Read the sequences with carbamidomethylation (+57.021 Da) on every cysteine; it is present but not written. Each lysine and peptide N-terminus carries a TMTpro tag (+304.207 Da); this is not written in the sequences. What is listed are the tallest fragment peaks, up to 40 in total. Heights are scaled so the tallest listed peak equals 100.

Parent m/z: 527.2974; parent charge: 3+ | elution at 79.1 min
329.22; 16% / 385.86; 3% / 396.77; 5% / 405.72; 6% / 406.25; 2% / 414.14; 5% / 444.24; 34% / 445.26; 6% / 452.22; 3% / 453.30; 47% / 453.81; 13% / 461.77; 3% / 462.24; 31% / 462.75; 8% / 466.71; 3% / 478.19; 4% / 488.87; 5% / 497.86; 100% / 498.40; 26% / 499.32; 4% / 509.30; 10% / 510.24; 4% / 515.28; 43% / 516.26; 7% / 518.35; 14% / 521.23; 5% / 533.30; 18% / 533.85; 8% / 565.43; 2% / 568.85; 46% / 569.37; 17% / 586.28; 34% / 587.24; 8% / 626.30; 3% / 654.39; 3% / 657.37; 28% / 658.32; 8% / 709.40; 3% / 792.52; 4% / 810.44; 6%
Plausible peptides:
1) SGFLTLAAADPGR, 0.99
Modified residues: only the fixed ones; Formula: C64[13C]7H115N17[15N]2O21; Protein match: Thymidylate kinase (tmk, A0A291QD58); Location: 672-684; Protein's organism: Streptomyces formicae; Precursor neutral mass: 1578.870 Da
Fragment assignments: 497.86: b7++, 453.30: b6-H2O++, 568.85: b9++, 515.28: y5, 586.28: y6, 444.24: y4, 462.24: b6++, 657.37: y7, 533.30: b8++, 329.22: y3, 658.32: y7 isotope, 587.24: y6 isotope, 516.26: y5 isotope, 445.26: y4 isotope, 810.44: b5, 792.52: b5-H2O, 385.86: y8++, 709.40: b4

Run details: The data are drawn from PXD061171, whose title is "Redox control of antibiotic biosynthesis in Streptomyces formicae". Sample source (organism): Streptomyces formicae. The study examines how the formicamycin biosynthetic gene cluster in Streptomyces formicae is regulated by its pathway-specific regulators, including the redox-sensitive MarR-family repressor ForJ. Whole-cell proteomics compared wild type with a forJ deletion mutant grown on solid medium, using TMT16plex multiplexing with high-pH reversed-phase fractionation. Conditions of this sample: material: whole-cell biomass; medium: SFM agar; time: 5 days growth. For digestion, trypsin was used. The instrument in this experiment was Orbitrap Eclipse; ions were fragmented by CID. Expect fragment mass errors of up to 0.5 m/z.